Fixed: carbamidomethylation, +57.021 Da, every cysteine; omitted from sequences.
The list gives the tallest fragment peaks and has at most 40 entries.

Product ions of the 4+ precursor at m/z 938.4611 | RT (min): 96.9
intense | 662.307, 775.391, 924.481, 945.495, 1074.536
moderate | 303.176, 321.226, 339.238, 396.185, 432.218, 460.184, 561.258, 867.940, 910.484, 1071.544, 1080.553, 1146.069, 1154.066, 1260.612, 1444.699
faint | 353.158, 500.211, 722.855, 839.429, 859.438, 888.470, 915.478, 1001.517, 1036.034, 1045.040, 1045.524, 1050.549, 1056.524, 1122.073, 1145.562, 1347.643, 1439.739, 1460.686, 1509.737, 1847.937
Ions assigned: 303.18 = y2 | 321.23 = b3-H2O | 339.24 = b3 | 432.22 = y3 | 460.18 = internal PGSAM[Oxidation] | 500.21 = internal PSWE | 561.26 = y4 | 662.31 = y5 | 722.86 = y12(2+) | 775.39 = y6 | 839.43 = b15(2+) | 867.94 = b16(2+) | 888.47 = y7 | 915.48 = b17-H2O(2+) | 924.48 = b17(2+) | 945.50 = y8 | 1001.52 = b19(2+) | 1036.03 = b20-H2O(2+) | 1045.04 = b20(2+) | 1056.52 = y9-H2O | 1071.54 = b21-H2O(2+) | 1074.54 = y9 | 1080.55 = b21(2+) | 1145.56 = b22-NH3(2+) | 1146.07 = b22-NH3(2+) 13C | 1154.07 = b22(2+) | 1260.61 = y10 | 1347.64 = y11 | 1439.74 = b13 | 1444.70 = y12
Best hit: KPIPGQNDLFETVTHGLPGSAM[Oxidation]PSWEGILTEEQR
ID confidence: very strong
Theoretical neutral mass: 3749.8359 Da
Precursor error: -5.5 ppm
Cleavages seen: 19 of 33
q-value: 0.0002
Order taken from the database: K1-I3, P4-V13, T14-H15, P18-G19, Q33-R34

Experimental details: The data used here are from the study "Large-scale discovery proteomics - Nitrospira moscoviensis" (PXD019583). Taxonomy: Nitrospira moscoviensis. Conditions of this sample: run type: fraction series; strain: M-1; genome: NZ_CP011801.1; material: cells; medium: NOB mineral salts medium with nitrite; setting: membrane bioreactor, steady state; extract: soluble protein fraction, high pH reversed-phase fractionated; fraction: high pH fraction 7. Peptides were produced with trypsin as the protease. Spectra from Q Exactive.